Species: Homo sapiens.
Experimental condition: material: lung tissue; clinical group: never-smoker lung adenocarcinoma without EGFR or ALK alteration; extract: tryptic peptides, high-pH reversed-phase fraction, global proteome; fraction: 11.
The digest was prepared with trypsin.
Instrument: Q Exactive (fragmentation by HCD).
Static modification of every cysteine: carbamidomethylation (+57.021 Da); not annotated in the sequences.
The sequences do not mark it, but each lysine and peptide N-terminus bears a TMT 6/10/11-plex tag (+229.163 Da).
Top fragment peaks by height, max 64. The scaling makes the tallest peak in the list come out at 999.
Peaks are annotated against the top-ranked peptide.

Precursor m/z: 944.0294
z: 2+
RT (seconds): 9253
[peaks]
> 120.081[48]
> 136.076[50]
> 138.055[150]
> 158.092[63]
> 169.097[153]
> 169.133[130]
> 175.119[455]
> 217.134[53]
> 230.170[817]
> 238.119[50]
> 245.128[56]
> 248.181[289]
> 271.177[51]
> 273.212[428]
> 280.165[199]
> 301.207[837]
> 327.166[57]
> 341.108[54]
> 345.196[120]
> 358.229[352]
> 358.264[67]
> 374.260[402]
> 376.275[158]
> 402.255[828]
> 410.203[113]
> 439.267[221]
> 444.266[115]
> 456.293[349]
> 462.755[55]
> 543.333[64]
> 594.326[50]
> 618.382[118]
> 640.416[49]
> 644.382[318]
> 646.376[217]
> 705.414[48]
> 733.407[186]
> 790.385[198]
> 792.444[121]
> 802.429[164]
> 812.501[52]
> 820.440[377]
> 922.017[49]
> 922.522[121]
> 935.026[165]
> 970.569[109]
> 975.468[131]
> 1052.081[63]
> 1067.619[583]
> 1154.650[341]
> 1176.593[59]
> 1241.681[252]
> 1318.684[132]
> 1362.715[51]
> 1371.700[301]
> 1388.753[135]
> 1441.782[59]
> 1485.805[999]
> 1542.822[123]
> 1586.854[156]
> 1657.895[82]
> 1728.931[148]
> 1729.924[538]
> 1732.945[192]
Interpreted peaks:
- imm F, 120.081
- y1-NH3, 158.092
- int(PA), 169.097
- y1, 175.119
- int(PF-CO), 217.134
- tag ion, 230.170
- int(PF), 245.128
- y2-NH3, 271.177
- a1, 273.212
- b1, 301.207
- int(PGTA), 327.166
- a2, 374.260
- b2, 402.255
- y4-NH3, 439.267
- y4, 456.293
- a4, 618.382
- y6, 640.416
- b4, 646.376
- a5, 705.414
- b5, 733.407
- a6, 792.444
- b6-H2O, 802.429
- y8, 812.501
- b6, 820.440
- parent-H2O(2+), 935.026
- y10, 970.569
- y11, 1067.619
- y12, 1154.650
- y13, 1241.681
- b12, 1318.684
- y14, 1388.753
- y15, 1485.805
- y16, 1586.854
Assignment: ATPFSSPGTATALPALR, 99%
Molecular formula: C82[13C]4H140N21[15N]O25
Share of listed intensity explained: 67%
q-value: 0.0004
From protein: Mucin-5B (MUC5B, Q9HC84)